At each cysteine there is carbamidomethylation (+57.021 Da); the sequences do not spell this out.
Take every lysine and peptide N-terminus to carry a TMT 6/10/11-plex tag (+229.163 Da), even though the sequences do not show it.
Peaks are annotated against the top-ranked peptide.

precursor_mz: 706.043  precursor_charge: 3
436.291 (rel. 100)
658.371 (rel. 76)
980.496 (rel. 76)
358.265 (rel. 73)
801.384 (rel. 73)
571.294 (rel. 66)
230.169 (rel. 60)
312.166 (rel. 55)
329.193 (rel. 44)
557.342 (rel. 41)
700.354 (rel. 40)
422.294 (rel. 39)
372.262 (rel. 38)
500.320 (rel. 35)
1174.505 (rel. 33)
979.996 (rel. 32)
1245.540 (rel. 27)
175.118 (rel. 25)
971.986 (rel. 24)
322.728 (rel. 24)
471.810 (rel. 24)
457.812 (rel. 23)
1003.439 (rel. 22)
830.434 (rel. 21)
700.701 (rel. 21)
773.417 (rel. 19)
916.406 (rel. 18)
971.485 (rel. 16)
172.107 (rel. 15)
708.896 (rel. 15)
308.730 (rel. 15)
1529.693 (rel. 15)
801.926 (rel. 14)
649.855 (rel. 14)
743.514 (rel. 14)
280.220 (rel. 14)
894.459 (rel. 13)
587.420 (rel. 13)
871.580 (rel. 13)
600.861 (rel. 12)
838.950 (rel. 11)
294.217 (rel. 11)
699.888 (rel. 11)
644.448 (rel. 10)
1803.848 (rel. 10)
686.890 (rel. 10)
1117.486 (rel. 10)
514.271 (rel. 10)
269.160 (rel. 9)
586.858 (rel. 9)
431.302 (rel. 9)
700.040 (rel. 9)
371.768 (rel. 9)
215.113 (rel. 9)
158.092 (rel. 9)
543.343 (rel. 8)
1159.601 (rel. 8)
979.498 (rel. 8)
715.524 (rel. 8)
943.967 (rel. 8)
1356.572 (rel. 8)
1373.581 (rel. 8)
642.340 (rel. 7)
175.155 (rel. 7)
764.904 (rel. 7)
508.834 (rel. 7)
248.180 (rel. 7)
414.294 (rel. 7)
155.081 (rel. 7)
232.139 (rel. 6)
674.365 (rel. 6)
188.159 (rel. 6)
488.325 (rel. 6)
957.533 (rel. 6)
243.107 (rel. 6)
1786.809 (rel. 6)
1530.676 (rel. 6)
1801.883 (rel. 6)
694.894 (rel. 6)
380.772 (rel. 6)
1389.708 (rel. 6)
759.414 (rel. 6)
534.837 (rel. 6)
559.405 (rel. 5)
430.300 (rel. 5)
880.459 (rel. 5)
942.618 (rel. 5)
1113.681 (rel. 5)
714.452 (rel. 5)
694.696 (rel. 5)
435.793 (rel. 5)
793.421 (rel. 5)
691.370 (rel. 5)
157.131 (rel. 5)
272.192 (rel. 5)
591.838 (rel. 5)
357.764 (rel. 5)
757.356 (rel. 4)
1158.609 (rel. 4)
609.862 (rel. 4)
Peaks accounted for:
436.291 → b4^2
658.371 → b9^2
801.384 → y8
571.294 → y6
230.169 → intact tag
312.166 → y3-NH3
329.193 → y3
557.342 → b7^2
372.262 → b3^2
500.320 → b6^2
1174.505 → y12
1245.540 → y13
175.118 → y1
322.728 → b2^2
471.810 → b5^2
1003.439 → y10
830.434 → b13^2
773.417 → b11^2
916.406 → y9
708.896 → b10^2
1529.693 → y16
801.926 → b12^2
649.855 → b9-NH3^2
743.514 → b3
894.459 → b14^2
871.580 → b4
600.861 → b8^2
294.217 → b1^2
699.888 → b10-H2O^2
644.448 → b2
1117.486 → y11
514.271 → y5
700.040 → parent-H2O^3
215.113 → y2-NH3
158.092 → y1-NH3
715.524 → a3
1356.572 → y14-NH3
764.904 → b11-NH3^2
155.081 → PG internal
232.139 → y2
243.107 → AGN internal
942.618 → b5
1113.681 → b7
793.421 → b12-NH3^2
Candidates: {"KGVQAGNSDTEGGQPGR": "very strong, 99%"}
PTMs: only the fixed ones | Elemental formula: C81[13C]8H148N26[15N]2O31 | Backbone bonds with an ion: 16 of 16 | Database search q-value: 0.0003

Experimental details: Species in the dataset: Homo sapiens and Mus musculus. The enzyme used for digestion was trypsin. Peptides were fragmented with HCD.